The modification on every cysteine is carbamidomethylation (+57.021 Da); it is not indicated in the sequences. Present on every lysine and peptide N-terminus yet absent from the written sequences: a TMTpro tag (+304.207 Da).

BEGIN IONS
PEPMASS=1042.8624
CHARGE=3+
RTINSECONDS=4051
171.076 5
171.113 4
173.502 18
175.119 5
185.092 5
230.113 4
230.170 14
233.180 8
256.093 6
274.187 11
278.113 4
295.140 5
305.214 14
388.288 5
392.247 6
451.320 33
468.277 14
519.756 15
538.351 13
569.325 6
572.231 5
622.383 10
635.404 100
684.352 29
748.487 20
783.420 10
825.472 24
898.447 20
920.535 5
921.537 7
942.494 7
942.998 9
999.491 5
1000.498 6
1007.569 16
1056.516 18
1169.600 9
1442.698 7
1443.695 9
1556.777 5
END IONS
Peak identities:
* 451.320 = y(1)
* 538.351 = y(2)
* 635.404 = y(3)
* 748.487 = y(4)
* 920.535 = y(6)
* 1007.569 = y(7)
* 468.277 = b(1)
* 569.325 = b(2)
* 684.352 = b(3)
* 783.420 = b(4)
* 898.447 = b(5)
* 999.491 = b(6)
* 1056.516 = b(7)
* 1169.600 = b(8)
* 1442.698 = b(11)
* 171.113 = int GL
* 185.092 = int PS
* 230.113 = int TQ
* 305.214 = whole tag
* 1443.695 = b(11) M+1
Candidate: YTDVDTGLGTDLSM(ox)TTQSGDLPSK
Posterior probability: 99%
Chemical formula: C120[13C]14H218N28[15N]4O50S
Error: +2.6 ppm
Backbone bonds with an ion: 15 of 23
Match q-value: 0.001

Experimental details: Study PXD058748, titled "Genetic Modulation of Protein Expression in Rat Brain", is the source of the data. The sample originates from Rattus norvegicus. The sample: material: whole brain. The proteins had been digested by trypsin. Instrument used: Orbitrap Fusion. Fragmentation used: HCD.